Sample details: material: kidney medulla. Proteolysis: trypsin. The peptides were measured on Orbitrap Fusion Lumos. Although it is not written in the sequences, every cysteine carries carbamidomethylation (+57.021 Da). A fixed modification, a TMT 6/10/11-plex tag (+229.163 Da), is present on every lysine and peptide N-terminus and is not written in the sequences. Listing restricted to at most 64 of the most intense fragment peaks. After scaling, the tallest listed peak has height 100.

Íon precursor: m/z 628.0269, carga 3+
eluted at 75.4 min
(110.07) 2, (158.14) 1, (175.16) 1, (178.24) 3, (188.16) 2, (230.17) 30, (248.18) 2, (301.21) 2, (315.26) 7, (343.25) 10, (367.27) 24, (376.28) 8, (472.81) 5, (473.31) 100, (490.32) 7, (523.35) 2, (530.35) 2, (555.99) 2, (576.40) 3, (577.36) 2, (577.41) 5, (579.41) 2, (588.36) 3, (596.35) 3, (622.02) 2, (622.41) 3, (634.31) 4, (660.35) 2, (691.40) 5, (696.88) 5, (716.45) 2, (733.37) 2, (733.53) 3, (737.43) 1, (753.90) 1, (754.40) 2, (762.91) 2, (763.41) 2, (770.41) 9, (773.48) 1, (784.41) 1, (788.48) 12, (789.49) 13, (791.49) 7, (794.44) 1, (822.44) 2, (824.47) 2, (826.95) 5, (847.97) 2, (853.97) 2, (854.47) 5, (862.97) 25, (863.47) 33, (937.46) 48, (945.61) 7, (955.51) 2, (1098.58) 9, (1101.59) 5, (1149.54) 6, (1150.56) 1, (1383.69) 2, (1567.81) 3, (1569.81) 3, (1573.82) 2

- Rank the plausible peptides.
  {"IFSNMDPDKK": "99%"}

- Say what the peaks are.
  376.28 -> y1+; 733.53 -> y2+; 367.27 -> y2++; 945.61 -> y4+; 473.31 -> y4++; 696.88 -> y8++; 770.41 -> y9++; 343.25 -> b1+; 490.32 -> b2+; 577.36 -> b3+; 691.40 -> b4+; 822.44 -> b5+; 937.46 -> b6+; 1149.54 -> b8+; 753.90 -> b9++; 315.26 -> a1+; 794.44 -> a5+; 622.02 -> precursor-H2O+++; 230.17 -> intact tag; 754.40 -> b9++ 13C
Probably co-isolated: AMSDVFK, 2+, precursor 628.36. Ions: 523.35 -> y2+; 622.41 -> y3+; 634.31 -> b4+; 733.37 -> b5+; 824.47 -> y5+; 955.51 -> y6+